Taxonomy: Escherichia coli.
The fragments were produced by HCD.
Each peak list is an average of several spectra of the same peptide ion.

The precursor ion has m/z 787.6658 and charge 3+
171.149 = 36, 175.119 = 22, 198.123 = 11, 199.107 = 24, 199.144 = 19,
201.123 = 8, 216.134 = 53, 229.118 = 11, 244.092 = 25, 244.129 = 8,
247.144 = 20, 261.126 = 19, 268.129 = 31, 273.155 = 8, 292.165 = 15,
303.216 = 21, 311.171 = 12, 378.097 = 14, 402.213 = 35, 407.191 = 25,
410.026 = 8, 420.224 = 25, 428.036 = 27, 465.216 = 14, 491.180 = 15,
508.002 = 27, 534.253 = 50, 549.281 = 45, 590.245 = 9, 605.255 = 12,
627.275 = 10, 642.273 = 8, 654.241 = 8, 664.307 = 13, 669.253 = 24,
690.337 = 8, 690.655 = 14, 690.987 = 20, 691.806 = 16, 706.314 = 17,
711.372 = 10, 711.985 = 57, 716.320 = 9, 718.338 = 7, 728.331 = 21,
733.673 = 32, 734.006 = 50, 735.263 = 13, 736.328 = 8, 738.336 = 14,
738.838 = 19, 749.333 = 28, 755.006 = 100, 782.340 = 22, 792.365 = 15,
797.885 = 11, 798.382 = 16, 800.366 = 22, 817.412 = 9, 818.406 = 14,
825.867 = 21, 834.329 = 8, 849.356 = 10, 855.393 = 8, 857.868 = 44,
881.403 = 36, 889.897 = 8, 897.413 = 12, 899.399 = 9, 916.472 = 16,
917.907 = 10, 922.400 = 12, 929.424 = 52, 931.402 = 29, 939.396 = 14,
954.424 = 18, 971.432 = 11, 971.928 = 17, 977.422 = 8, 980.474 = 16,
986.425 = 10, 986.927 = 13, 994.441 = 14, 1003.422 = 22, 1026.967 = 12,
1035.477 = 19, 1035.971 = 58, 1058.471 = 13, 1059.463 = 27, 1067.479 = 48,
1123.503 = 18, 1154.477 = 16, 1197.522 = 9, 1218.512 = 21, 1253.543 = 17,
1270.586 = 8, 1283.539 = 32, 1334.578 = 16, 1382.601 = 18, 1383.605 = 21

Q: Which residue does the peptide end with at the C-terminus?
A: K (lysine).

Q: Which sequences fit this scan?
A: KYDM(ox)DLVVC(cam)GHHQDFWS(ph)K [99%]

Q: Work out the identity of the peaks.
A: 216.134 y2-98, 292.165 b2, 378.097 DM(ox)D internal, 402.213 y3-98, 407.191 b3, 465.216 y7-98^2, 491.180 DM(ox)DL internal, 549.281 y4-98, 605.255 b5-64, 642.273 y10-98^2, 664.307 y5-98, 669.253 b5, 691.806 y11-98^2, 718.338 b6-64, 736.328 b12^2, 755.006 precursor-98^3, 782.340 b6, 792.365 y6-98, 797.885 y13-98^2, 798.382 y13-98^2 iso1, 817.412 b7-64, 849.356 b14-17^2, 855.393 y14-98^2, 857.868 b14^2, 881.403 b7, 916.472 b8-64, 922.400 b15-18^2, 929.424 y7-98, 931.402 b15^2, 980.474 b8, 986.425 y16-98^2, 986.927 y16-98^2 iso1, 1197.522 b10, 1270.586 b11-64, 1283.539 y10-98, 1334.578 b11, 1382.601 y11-98, 1383.605 y11-98 iso1

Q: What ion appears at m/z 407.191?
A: Ion: b3. m/z: 407.191. Corresponds to the first 3 residues (KYD), charge 1+.